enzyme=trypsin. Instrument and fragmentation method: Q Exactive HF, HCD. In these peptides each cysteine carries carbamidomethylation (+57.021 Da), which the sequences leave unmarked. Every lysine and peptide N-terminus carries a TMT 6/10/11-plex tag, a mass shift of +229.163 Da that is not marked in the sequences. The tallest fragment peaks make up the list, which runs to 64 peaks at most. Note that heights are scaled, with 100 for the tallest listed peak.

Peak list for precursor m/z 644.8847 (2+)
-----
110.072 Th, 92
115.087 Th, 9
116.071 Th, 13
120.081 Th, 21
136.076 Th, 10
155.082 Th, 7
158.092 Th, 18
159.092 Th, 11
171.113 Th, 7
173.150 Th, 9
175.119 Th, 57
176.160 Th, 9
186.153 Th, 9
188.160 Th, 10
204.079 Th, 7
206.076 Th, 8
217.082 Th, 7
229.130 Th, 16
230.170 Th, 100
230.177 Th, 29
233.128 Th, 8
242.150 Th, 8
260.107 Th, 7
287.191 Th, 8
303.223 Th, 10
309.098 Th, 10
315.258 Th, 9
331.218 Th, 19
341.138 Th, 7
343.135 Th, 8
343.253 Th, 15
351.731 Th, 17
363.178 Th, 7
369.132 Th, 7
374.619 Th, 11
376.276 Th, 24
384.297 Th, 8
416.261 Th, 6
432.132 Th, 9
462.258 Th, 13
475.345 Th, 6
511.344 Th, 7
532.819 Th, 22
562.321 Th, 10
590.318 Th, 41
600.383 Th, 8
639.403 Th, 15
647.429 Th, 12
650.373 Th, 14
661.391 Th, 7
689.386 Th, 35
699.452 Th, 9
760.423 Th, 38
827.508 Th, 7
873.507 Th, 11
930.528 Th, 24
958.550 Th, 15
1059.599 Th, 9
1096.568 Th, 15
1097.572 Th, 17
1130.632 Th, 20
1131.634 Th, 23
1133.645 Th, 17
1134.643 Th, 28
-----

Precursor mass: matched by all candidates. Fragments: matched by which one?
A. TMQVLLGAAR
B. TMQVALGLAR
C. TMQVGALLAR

B
For the b and y ions, the match counts are 9 for A, 13 for B and 10 for C.

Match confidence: very strong
Peak assignments: 230.170 [intact tag]; 175.119 [y1]; 590.318 [b3]; 760.423 [b5]; 689.386 [b4]; 930.528 [b7]; 331.218 [b1]; 158.092 [y1-17]; 229.130 [y2-17]; 958.550 [y9]; 462.258 [b2]; 873.507 [b6]; 303.223 [a1]; 562.321 [a3]; 699.452 [y7]; 242.150 [internal ALG]; 600.383 [y6]; 661.391 [a4]; 827.508 [y8]; 416.261 [y4]